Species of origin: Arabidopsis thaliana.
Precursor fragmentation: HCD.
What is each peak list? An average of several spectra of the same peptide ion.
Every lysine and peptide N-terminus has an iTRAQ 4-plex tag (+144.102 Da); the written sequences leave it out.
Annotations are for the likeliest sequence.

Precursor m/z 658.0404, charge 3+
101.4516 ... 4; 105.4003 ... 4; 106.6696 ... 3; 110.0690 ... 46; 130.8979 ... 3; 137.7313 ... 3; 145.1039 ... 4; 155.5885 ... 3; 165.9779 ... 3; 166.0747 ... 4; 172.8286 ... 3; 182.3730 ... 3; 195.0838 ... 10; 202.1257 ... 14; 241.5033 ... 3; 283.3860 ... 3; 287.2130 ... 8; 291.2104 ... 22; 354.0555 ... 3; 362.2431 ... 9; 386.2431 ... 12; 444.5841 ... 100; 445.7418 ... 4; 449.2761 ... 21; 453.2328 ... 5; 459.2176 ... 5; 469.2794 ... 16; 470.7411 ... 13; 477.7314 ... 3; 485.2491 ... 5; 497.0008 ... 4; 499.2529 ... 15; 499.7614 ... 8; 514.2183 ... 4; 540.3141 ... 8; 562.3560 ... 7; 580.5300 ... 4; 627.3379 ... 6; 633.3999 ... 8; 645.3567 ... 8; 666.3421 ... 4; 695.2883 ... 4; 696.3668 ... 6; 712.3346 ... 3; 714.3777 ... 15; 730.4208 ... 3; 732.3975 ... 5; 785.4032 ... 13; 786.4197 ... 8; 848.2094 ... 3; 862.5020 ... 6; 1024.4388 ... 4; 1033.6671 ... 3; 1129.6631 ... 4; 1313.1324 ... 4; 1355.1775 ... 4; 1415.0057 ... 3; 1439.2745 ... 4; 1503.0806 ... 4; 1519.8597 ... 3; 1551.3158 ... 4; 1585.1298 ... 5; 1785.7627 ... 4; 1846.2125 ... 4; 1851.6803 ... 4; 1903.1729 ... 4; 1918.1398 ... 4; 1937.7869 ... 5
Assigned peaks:
291.2104 → y1
362.2431 → y2
449.2761 → y3
562.3560 → y4
633.3999 → y5
862.5020 → y8
202.1257 → b1
386.2431 → b3
645.3567 → b6
732.3975 → b7
470.7411 → b9²⁺
499.2529 → b10²⁺
469.2794 → b4-H2O
540.3141 → b5-H2O
627.3379 → b6-H2O
714.3777 → b7-H2O
785.4032 → b8-H2O
287.2130 → a2
195.0838 → HG internal
110.0690 → immonium H
145.1039 → cleaved tag
499.7614 → b10²⁺+i
786.4197 → b8-H2O+i
Putative peptide: GIATASSAHGLGTAALSAK
Assignment confidence: 0.99
Other contenders: none in contention
PTMs: only the fixed ones
Intensity explained: 51%
Protein's organism: Arabidopsis thaliana